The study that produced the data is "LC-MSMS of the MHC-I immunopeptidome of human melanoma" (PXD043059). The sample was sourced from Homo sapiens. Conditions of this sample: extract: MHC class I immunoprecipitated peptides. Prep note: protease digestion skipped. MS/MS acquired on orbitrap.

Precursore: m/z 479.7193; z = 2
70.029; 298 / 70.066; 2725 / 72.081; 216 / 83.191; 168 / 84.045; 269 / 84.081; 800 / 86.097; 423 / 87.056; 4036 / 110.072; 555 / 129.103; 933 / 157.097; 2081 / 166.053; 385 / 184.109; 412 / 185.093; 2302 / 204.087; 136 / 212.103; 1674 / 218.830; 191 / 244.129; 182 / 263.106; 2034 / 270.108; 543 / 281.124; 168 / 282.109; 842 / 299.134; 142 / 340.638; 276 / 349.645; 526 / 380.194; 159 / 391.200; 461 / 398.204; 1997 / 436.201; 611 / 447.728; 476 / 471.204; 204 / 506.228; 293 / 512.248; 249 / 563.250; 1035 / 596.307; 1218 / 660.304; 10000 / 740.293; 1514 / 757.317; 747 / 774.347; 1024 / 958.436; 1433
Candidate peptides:
1) SPNPGDKPM[Oxidation], 0.99
PTMs: oxidation on M9 | Molecular formula: C39H63N11O15S | Theoretical neutral mass: 957.4226 Da | Explained intensity: 85% | Bonds covered: 8 of 8 | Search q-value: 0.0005 | Source protein: Membrane protein FAM174A (FAM174A, Q8TBP5) | Species: Homo sapiens | Precursor neutral mass: 957.424 Da | Order not fixed by the main ion series: none
Peak assignments: 166.053 (y1) | 263.106 (y2) | 391.200 (y3) | 506.228 (y4) | 563.250 (y5) | 660.304 (y6) | 774.347 (y7) | 436.201 (y8++) | 185.093 (b2) | 299.134 (b3) | 596.307 (y6-CH4SO) | 757.317 (y7-NH3) | 281.124 (b3-H2O) | 282.109 (b3-NH3) | 157.097 (a2) | 471.204 (parent-NH3++) | 958.436 (parent) | 184.109 (internal-PN-CO) | 212.103 (internal-PN) | 244.129 (internal-DK) | 270.108 (internal-PGD) | 398.204 (internal-PGDK) | 70.066 (imm. P) | 84.081 (imm. K-NH3) | 87.056 (imm. N)